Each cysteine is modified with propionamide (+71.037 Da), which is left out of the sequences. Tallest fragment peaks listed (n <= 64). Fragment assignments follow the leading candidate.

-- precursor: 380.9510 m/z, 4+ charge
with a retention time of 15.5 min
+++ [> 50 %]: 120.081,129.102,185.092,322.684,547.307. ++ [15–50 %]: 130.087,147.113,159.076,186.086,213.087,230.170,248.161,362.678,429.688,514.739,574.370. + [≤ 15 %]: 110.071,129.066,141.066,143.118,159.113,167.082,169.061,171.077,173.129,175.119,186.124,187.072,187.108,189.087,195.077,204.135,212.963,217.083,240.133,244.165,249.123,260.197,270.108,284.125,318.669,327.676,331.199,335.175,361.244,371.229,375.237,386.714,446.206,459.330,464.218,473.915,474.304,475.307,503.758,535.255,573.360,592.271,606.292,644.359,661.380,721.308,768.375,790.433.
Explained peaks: y1-H2O 129.10, y1-NH3 130.09, y1 147.11, a2 189.09, b2 217.08, y4^2 230.17, y2 260.20, y6-NH3^2 322.68, y6^2 331.20, y7-H2O^2 386.71, y4 459.33, y13^3 473.92, y9^2 503.76, y6-NH3 644.36, y7 790.43
Best match: TDGKISEESDAKLK
Reliability: 0.99
Formula: C63H109N17O26
Calculated mass: 1519.7730 Da
Error: +1.3 ppm
Intensity explained: 32%
Organism: Bos taurus
Order taken from the database: G3-I5, S6-E7, S9-D10, A11-K12
Probably mixed in: FEKEAAEMGK (3+, m/z 380.52): y2 204.14, y3 335.18, y4 464.22, y5 535.26, y6 606.29

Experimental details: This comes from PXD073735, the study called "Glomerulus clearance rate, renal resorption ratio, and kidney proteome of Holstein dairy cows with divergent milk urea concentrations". The sample comes from Bos taurus. The sample: strain: German Holstein; material: kidney cortex and medulla; medium: total mixed ration, 15% crude protein. Digestion protease: trypsin. Acquisition was done on Q Exactive HF.